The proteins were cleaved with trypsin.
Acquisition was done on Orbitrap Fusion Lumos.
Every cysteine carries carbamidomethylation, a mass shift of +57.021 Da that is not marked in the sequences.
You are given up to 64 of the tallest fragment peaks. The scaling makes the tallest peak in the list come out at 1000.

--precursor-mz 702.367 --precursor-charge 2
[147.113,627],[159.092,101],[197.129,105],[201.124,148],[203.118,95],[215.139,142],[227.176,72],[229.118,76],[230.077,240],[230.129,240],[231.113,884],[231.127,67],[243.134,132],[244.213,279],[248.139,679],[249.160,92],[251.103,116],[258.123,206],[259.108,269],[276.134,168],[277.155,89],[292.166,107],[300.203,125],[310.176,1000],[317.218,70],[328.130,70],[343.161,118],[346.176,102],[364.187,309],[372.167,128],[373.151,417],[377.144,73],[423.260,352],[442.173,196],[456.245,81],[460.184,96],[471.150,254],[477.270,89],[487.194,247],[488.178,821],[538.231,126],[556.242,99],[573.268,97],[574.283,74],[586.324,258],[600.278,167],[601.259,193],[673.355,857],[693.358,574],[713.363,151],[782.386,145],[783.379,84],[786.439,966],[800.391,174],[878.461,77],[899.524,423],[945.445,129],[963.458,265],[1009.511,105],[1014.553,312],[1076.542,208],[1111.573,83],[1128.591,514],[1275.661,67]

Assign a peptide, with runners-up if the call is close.
QFNDLLSYLYK (confident)

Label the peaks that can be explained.
ion	m/z
y1+	147.113
internal LS	201.124
internal LL	227.176
internal DL	229.118
internal ND	230.077
a2+	248.139
internal YL-CO	249.160
internal SY	251.103
b2-H2O+	258.123
b2-NH3+	259.108
b2+	276.134
internal YL	277.155
y2-H2O+	292.166
y2+	310.176
internal NDL	343.161
internal LSY-H2O	346.176
internal LSY	364.187
b3-H2O+	372.167
b3-NH3+	373.151
internal FND	377.144
y3+	423.260
internal NDLL	456.245
internal LLSY	477.270
b4-H2O+	487.194
b4-NH3+	488.178
y4+	586.324
b5-H2O+	600.278
b5-NH3+	601.259
y5+	673.355
p-H2O++	693.358
b6-H2O+	713.363
y6+	786.439
b7-H2O+	800.391
y7+	899.524
b8-H2O+	963.458
y8+	1014.553
b9-H2O+	1076.542
y9-NH3+	1111.573
y9+	1128.591
y10+	1275.661

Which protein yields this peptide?
Uncharacterized protein (EHI_023330, C4LUP4), residues 684 to 694.

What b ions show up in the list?
b2.